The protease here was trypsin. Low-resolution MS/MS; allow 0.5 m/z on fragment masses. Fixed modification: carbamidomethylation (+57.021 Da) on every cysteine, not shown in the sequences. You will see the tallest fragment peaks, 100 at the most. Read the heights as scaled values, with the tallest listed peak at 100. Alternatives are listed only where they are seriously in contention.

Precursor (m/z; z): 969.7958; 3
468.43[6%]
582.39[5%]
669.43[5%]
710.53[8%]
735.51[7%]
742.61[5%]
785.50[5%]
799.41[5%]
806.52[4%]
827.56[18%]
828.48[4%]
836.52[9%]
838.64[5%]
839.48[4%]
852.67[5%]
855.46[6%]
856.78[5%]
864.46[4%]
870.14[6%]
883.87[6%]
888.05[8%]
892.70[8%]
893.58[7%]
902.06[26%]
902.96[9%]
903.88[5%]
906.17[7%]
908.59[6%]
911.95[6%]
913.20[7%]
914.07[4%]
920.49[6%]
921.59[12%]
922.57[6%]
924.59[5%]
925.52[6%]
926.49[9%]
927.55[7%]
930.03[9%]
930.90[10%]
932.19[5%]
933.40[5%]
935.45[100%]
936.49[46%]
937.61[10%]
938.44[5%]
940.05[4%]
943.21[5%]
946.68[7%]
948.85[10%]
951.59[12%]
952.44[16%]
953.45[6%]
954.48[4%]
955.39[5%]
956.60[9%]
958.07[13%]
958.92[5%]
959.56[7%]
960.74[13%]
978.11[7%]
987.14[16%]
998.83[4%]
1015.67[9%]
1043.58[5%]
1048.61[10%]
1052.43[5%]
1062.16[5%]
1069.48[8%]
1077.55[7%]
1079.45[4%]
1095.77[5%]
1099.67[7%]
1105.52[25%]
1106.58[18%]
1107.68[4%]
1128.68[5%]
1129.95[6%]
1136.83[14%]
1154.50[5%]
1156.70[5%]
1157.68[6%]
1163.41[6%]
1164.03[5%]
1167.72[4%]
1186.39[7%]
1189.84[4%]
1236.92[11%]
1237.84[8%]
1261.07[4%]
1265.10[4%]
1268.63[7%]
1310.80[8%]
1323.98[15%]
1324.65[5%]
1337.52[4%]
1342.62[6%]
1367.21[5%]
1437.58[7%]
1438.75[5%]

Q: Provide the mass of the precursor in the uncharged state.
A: (m/z − 1.00728) × 3 = 2906.366 Da.

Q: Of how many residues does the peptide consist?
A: Residues: 24.

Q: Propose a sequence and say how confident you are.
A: TCCDVNQLHTLQSNMGLPQQFFLR
Estimated probability: 99%

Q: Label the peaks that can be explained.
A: y4 (582.39), y7 (935.45), y8 (1048.61), y9 (1105.52), y17²⁺ (1015.67), y19²⁺ (1136.83), y22²⁺ (1323.98), b11 (1342.62), b14²⁺ (836.52), b15²⁺ (902.06), b17²⁺ (987.14), b14-H2O²⁺ (827.56), b16-H2O²⁺ (921.59), b21²⁺ or y10 (1236.92), y7 isotope (936.49), y9 isotope (1106.58)

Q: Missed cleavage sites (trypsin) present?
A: Missed cleavages: none.

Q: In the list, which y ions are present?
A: y4, y7, y8, y9, y17, y19 and y22.

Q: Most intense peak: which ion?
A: m/z 935.45 represents y7, namely the last 7 residues (PQQFFLR), charge 1+.

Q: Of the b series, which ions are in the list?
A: b11, b14, b15 and b17.